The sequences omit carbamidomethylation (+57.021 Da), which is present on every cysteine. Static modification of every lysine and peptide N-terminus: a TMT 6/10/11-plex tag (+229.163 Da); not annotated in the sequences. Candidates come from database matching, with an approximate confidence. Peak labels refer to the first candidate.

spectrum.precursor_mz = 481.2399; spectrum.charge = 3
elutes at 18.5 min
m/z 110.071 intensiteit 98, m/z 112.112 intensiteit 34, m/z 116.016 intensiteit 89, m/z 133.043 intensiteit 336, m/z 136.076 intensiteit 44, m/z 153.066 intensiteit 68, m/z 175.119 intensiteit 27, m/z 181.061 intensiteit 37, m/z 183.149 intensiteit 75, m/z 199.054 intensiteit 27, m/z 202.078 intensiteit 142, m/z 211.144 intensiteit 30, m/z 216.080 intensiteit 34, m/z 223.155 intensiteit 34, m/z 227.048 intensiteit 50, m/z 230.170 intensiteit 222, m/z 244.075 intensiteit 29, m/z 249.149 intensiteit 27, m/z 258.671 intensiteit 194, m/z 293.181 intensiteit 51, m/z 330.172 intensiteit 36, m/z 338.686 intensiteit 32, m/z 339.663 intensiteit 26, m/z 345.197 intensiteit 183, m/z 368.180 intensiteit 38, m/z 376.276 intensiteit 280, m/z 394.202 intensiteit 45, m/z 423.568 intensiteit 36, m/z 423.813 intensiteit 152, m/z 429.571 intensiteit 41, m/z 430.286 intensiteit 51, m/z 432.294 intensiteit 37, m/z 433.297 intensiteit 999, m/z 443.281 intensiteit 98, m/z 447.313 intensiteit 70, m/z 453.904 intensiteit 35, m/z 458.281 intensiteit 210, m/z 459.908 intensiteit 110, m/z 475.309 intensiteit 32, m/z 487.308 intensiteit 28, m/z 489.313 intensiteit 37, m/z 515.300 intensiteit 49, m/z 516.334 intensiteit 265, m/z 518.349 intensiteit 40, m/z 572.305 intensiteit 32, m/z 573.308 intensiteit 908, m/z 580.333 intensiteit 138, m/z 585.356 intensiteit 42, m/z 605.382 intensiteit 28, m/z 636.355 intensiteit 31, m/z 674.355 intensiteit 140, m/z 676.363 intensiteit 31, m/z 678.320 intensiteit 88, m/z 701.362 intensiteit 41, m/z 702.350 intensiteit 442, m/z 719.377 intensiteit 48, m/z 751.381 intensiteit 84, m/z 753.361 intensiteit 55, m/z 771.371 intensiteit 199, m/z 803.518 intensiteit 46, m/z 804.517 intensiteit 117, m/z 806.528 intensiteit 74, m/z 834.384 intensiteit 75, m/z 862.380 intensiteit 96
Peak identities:
  376.276 y1 +K
  433.297 y2 +G
  580.333 y3 +M(ox)
  345.197 b1 +D
  458.281 b2 +L
  573.308 b3 +D
  702.350 b4 +E
  862.380 b5 +C
  516.334 y3-CH4SO
  676.363 y4-CH4SO
  430.286 a2
  674.355 a4
  834.384 a5
  459.908 p-CH4SO(3+)
  133.043 immonium C(cam)
  230.170 cleaved tag
Sequence: DLDECM(ox)GK
Confidence in the match: high
Mass error: -1.1 ppm | Matched intensity: 62% | Bond coverage: 7 of 7 | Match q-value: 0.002 | Measured neutral mass: 1440.698 Da | Stretches of unproven order: none

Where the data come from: Taxon: Chryseobacterium sp. P567. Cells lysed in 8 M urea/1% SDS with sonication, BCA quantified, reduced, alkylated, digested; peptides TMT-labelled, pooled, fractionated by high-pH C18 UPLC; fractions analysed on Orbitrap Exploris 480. Sample conditions: strain: WX1; material: cells; time: 24 h; medium: doxycycline degradation medium. Digestion: trypsin. Instrument = Orbitrap Exploris 480; fragmentation = HCD.